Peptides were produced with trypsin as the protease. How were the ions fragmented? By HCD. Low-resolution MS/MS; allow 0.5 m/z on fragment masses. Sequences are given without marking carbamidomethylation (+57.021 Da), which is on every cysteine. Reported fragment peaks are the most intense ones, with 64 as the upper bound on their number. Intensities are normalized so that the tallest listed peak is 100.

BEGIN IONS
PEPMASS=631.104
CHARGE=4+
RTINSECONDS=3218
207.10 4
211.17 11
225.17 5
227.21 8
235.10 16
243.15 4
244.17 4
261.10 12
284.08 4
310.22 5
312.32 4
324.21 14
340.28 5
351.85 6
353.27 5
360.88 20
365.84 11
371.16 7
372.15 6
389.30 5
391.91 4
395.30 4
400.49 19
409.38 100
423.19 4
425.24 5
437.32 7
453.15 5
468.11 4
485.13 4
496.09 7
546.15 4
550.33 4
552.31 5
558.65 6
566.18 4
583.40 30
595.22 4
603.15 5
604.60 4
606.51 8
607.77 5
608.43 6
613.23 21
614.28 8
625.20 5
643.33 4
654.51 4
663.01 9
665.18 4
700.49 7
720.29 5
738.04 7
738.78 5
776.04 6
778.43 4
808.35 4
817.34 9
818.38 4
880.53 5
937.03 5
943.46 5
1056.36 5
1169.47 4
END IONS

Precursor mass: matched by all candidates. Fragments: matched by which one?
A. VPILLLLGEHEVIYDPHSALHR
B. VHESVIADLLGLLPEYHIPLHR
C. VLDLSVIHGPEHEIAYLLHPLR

Option A.

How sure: 99%
Peaks accounted for: 409.38 [y7++] | 583.40 [y5+] | 360.88 [y6++] | 817.34 [y7+] | 663.01 [y17+++] | 496.09 [y4+] | 937.03 [y16++] | 720.29 [y6+] | 880.53 [y15++] | 310.22 [b3+] | 607.77 [b11++] | 425.24 [y3+] | 423.19 [b4+] | 818.38 [y7+ M+1] | 654.51 [y11++] | 566.18 [y5-NH3+]